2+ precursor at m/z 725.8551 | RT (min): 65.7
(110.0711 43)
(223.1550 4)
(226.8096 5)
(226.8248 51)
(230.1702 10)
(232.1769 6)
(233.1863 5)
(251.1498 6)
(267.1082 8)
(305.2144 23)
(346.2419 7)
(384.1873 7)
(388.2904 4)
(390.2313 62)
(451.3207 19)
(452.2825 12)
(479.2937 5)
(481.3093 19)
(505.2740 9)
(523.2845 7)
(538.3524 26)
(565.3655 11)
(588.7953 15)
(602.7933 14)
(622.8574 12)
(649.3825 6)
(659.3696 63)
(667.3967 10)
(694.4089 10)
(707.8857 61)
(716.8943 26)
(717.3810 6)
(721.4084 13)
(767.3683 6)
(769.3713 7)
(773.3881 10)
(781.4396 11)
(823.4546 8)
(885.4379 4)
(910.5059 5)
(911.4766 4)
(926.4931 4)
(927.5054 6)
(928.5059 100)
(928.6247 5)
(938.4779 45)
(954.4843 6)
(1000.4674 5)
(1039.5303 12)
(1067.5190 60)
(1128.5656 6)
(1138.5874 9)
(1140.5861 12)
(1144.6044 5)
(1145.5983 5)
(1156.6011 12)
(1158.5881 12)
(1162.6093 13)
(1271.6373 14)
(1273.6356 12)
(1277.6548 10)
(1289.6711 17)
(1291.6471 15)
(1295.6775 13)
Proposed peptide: [TMTpro]-FLEEDEHLD
Conf.: 99%
Lower-ranked matches: none close
Chemical formula: C58[13C]7H96N12[15N]2O23; Precursor mass error: +0.6 ppm; Bond coverage: 7 of 8; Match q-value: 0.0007; Protein: Pseudouridylate synthase (rsuA2, Q6MLP0); Organism: Bdellovibrio bacteriovorus; Precursor neutral mass: 1449.696 Da; Order not fixed by the main ion series: L8-D9
What each peak is:
* 1067.5190 = b6
* 938.4779 = b5
* 110.0711 = imm. H
* 305.2144 = cleaved tag
* 602.7933 = b7^2
* 452.2825 = b1
* 1039.5303 = a6
* 565.3655 = b2
* 694.4089 = b3
* 823.4546 = b4
* 384.1873 = y3

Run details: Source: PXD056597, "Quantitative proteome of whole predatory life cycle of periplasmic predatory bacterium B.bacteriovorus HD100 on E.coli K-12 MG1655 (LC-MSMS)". Taxon: Bdellovibrio bacteriovorus HD100. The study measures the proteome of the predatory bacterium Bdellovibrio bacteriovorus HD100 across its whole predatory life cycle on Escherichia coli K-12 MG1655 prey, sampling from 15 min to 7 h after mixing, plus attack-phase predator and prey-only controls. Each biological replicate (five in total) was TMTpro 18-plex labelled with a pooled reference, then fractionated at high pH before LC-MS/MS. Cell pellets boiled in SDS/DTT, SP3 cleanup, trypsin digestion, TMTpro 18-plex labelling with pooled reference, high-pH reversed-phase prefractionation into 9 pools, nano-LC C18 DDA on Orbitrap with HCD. Recorded for this sample: strain: HD100 and K-12 MG1655; material: cell pellet; genotype: wild type; medium: Ca/HEPES buffer. Enzyme: trypsin. Measurements were performed with Orbitrap Fusion Lumos as the instrument.